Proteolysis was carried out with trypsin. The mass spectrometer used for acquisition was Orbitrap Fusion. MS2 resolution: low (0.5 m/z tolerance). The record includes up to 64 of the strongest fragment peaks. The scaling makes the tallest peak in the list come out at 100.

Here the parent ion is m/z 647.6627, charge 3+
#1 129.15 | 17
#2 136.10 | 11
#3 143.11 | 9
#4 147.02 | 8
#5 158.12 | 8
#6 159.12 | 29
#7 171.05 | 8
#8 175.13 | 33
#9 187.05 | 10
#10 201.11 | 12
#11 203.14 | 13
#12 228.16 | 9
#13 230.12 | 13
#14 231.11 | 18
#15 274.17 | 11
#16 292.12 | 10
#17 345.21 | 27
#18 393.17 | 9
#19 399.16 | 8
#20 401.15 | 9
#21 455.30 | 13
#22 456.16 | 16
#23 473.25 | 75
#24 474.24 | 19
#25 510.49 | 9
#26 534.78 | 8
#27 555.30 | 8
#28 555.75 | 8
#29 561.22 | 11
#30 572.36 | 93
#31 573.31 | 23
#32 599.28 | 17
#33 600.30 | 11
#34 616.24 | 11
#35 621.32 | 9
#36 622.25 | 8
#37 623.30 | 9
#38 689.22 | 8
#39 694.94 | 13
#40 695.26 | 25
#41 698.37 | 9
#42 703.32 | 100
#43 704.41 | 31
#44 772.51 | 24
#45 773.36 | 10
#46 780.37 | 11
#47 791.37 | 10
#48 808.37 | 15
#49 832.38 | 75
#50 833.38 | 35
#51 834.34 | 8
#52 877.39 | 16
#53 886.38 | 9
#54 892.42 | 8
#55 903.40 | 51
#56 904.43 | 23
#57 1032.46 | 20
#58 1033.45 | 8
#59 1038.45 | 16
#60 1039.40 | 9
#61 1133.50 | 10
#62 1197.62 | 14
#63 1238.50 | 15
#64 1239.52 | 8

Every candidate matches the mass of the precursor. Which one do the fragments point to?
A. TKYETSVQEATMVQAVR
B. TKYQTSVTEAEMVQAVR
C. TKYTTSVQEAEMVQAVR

TKYQTSVTEAEMVQAVR, labeled B. Ion matches (b and y): 12 for A, 19 for B and 16 for C.

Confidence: almost certain, 99%
Labelled peaks: {"y6": 703.32, "y5": 572.36, "y4": 473.25, "y7": 832.38, "y8": 903.40, "y7 isotope": 833.38, "y1": 175.13, "y6 isotope": 704.41, "y3": 345.21, "y5 isotope": 573.31, "y8 isotope": 904.43, "y9": 1032.46, "y4 isotope": 474.24, "b9": 1038.45, "b7": 808.37, "b11": 1238.50, "b2": 230.12, "b8²⁺ or y4-H2O": 455.30, "y2": 274.17, "immonium Y": 136.10, "a7": 780.37, "b7-NH3": 791.37, "y10": 1133.50, "y8-NH3": 886.38, "b3": 393.17, "b9 isotope": 1039.40, "b10²⁺": 555.75, "b11 isotope": 1239.52, "y9 isotope": 1033.45, "b8-NH3": 892.42}